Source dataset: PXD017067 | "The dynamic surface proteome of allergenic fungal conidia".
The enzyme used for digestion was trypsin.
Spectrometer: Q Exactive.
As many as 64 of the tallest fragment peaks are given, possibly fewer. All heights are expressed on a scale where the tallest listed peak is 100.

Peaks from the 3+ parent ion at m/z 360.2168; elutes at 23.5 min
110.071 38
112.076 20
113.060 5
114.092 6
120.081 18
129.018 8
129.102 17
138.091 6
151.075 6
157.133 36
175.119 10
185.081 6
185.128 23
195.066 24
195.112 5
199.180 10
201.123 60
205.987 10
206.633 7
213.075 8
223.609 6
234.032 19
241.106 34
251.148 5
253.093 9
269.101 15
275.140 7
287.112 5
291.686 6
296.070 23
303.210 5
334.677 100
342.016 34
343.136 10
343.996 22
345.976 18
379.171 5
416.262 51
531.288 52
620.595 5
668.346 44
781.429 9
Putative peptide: IALIHDGLAR
Match probability: 0.99
Formula: C48H83N15O13
Monoisotopic mass: 1077.6295 Da
Share of listed intensity explained: 47%
Bond coverage: 6 of 9
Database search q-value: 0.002
From protein: 40S ribosomal protein S12 (AFUA_1G05500, Q4WJM1)
Location: 36-45
Order taken from the database: I1-A2, G7-A9
Matched peaks: 175.119 -> y1, 416.262 -> y4, 531.288 -> y5, 668.346 -> y6, 334.677 -> y6++, 781.429 -> y7, 185.128 -> b2, 157.133 -> a2, 251.148 -> internal IH, 253.093 -> internal HD, 110.071 -> immonium H